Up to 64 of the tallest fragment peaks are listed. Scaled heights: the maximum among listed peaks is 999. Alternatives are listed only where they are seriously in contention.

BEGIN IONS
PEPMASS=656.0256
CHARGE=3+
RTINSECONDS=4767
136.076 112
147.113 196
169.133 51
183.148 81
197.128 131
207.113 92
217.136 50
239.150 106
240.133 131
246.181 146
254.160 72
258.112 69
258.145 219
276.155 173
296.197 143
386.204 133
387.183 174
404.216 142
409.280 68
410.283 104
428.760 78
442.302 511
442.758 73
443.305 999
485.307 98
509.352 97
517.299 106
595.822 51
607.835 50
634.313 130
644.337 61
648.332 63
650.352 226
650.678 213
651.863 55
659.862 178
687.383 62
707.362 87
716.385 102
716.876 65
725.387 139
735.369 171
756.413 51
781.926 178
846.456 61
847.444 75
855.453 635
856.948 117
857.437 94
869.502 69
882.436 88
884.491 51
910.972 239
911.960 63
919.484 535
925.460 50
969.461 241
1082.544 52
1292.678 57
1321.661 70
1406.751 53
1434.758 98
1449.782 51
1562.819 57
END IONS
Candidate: KQFNRPIISFSMIQEK (prob. 99%)
Molecular formula: C89H144N24O24S
Bond coverage: 13 of 15
Taxon: Bacillus atrophaeus
Neutral mass: 1965.055 Da
Order not fixed by the main ion series: N4-R5, P6-I7
Interpreted peaks:
147.11,y1
239.15,b2-H2O
240.13,b2-NH3
254.16,internal RP
258.15,y2-H2O
276.16,y2
386.20,y3-H2O
387.18,y3-NH3
404.22,y3
442.76,b7^2+
517.30,y4
607.84,b10-NH3^2+
648.33,y5
650.35,p-NH3^3+
659.86,b11^2+
716.39,b12-H2O^2+
716.88,b12-NH3^2+
725.39,b12^2+
735.37,y6
781.93,b13^2+
846.46,y14-H2O^2+
855.45,y14^2+
882.44,y7
910.97,y15-NH3^2+
919.48,y15^2+
969.46,y8
1082.54,y9
1292.68,y11
1449.78,b12
1562.82,y13

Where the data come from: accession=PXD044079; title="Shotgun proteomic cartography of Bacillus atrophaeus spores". The sample material stems from Bacillus atrophaeus ATCC 9372. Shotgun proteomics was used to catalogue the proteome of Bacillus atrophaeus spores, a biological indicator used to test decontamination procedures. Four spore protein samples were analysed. Experimental condition: strain: ATCC 9372; material: spores; extract: SDS-PAGE single band, trypsin digest. Digestion: trypsin. Acquisition instrument: Q Exactive HF.